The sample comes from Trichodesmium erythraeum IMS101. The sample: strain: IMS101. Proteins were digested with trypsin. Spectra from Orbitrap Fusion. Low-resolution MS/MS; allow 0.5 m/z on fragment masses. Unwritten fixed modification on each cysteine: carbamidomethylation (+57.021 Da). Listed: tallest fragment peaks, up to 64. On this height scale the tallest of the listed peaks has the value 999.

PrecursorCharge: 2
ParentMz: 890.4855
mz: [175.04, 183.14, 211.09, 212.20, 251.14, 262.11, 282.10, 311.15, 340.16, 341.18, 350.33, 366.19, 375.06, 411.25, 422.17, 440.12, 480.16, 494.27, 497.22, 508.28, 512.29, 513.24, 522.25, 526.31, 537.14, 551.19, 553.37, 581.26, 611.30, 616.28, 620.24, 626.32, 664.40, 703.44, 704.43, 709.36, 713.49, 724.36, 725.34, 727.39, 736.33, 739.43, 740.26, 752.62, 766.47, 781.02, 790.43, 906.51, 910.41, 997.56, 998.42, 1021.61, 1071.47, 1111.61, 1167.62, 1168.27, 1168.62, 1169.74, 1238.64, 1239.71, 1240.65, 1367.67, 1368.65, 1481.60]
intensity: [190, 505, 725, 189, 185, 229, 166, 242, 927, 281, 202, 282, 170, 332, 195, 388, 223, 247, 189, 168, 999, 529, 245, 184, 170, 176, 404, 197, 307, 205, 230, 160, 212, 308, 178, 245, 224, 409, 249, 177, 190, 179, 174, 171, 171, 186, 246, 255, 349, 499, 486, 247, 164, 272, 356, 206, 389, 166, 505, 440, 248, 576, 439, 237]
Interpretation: TTPLEAGLSWLVHLDK (prob. 99%)
Mods: none
Molecular formula: C82H130N20O24
Explained intensity: 34%
Cleavages seen: 10 of 15
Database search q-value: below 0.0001
Precursor neutral mass: 1778.956 Da
Assigned peaks:
mz,ion
175.04,a2
262.11,y2
282.10,b3-18
375.06,y3
494.27,y4-18
512.29,y4
611.30,y5
703.44,b13^2
724.36,y6
725.34,y6+i
910.41,y7
997.56,y8
1167.62,y10
1238.64,y11
1239.71,y11+i
1367.67,y12
1368.65,y12+i